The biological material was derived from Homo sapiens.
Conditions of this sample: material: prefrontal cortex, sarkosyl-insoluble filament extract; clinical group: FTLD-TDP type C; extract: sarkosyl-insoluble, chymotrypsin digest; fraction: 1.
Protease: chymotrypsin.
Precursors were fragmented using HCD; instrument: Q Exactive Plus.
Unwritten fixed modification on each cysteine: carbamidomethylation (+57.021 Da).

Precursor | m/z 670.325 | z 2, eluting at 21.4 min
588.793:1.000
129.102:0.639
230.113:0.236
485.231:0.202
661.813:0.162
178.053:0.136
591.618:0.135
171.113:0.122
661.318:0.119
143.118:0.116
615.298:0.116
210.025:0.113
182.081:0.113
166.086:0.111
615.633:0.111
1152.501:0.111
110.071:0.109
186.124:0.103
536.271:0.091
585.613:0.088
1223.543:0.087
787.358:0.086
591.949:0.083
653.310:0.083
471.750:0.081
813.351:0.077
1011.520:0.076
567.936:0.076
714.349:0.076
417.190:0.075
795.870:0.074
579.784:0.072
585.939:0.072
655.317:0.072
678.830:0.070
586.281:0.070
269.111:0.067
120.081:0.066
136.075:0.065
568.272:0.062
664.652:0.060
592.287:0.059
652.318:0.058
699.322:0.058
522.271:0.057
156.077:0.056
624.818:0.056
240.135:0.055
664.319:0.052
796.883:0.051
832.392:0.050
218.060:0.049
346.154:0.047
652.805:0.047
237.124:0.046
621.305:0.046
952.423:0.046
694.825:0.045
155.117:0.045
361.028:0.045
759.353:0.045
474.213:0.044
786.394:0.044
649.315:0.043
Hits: {"VAAERCVRESY": 0.99}
Modified residues: only the fixed ones; Matched intensity: 24%; Bonds covered: 7 of 10; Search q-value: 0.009; Measured neutral mass: 1338.635 Da
Explained peaks: y(7)^2 = 485.231 | p-NH3^2 = 661.813 | b(2) = 171.113 | p-H2O^2 = 661.318 | a(2) = 143.118 | y(1) = 182.081 | y(9)-NH3 = 1152.501 | b(9)^2 = 536.271 | y(10)-NH3 = 1223.543 | b(8)^2 = 471.750 | y(6) = 813.351 | b(10)^2 = 579.784 | y(2) = 269.111 | Y immonium = 136.075 | y(7)-NH3 = 952.423 | b(7) = 786.394